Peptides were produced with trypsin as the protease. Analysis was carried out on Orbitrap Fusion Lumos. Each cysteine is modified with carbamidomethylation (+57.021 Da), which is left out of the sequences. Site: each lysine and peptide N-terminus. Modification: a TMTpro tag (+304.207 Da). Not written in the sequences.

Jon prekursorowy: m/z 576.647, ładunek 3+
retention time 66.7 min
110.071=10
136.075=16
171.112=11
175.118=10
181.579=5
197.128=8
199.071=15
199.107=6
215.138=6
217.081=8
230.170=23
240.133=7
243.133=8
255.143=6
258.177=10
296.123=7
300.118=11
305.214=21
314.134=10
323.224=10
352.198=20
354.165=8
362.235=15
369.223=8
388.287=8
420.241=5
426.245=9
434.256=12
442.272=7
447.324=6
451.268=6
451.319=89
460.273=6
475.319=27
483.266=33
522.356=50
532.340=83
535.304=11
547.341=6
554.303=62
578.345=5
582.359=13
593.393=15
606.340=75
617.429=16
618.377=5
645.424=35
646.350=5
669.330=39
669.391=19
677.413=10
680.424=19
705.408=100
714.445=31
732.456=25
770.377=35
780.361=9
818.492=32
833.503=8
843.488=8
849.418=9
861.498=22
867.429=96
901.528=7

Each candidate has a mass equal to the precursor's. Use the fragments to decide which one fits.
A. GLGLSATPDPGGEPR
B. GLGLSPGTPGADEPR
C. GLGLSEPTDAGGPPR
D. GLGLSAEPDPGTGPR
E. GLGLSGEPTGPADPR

Answer C: GLGLSEPTDAGGPPR. Ion types: b and y; matched: 6 for A, 6 for B, 14 for C, 6 for D and 6 for E.

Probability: 99%
Labelled peaks: 175.118 -> y1, 369.223 -> y3, 426.245 -> y4, 483.266 -> y5, 554.303 -> y6, 669.330 -> y7, 770.377 -> y8, 867.429 -> y9, 362.235 -> b1, 475.319 -> b2, 532.340 -> b3, 645.424 -> b4, 732.456 -> b5, 861.498 -> b6, 255.143 -> y2-NH3, 352.198 -> y3-NH3, 849.418 -> y9-H2O, 714.445 -> b5-H2O, 843.488 -> b6-H2O, 447.324 -> a2, 617.429 -> a4, 833.503 -> a6, 171.112 -> int LG, 199.071 -> int SE-H2O, 199.107 -> int PT, 217.081 -> int SE, 296.123 -> int SEP-H2O, 314.134 -> int SEP, 305.214 -> tag ion